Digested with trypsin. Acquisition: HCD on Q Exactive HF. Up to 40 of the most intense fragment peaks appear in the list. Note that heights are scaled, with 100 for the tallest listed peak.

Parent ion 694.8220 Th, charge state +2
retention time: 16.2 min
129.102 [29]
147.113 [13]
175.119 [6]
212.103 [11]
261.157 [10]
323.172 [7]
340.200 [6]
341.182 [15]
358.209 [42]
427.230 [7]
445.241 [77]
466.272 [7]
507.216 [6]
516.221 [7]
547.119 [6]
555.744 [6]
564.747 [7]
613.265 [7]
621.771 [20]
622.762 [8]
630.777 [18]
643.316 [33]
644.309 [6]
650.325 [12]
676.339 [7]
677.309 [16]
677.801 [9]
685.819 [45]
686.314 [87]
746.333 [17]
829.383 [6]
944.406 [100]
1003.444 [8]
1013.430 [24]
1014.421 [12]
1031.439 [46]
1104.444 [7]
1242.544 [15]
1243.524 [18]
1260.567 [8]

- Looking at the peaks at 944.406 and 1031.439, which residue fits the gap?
  Here the gap is 87.033, a match for serine (S) with its residue mass of 87.032.

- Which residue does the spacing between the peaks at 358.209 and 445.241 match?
  That is a gap of 87.032, so it matches serine (S) (residue mass 87.032).

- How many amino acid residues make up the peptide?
  The peptide has 11 residues.

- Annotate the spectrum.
  147.113 [y1 +K], 261.157 [y2 +N], 358.209 [y3 +P], 445.241 [y4 +S], 746.333 [y6 +E[Carbamidomethyl]D], 1104.444 [y9 +NED], 630.777 [y10²⁺ +R], 643.316 [b5], 829.383 [b6 +E[Carbamidomethyl]], 944.406 [b7 +D], 1031.439 [b8 +S], 516.221 [b8²⁺], 564.747 [b9²⁺ +P], 1242.544 [b10 +N], 621.771 [b10²⁺], 129.102 [y1-H2O], 340.200 [y3-H2O], 341.182 [y3-NH3], 427.230 [y4-H2O], 1243.524 [y10-NH3], 1013.430 [b8-H2O], 1014.421 [b8-NH3], 507.216 [b8-H2O²⁺], 555.744 [b9-H2O²⁺], 1003.444 [a8], 685.819 [precursor-H2O²⁺], 686.314 [precursor-NH3²⁺], 212.103 [internal-PN]

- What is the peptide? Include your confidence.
  KRNEDE[Carbamidomethyl]DSPNK (confidence 0.85) / other (confidence 0.15)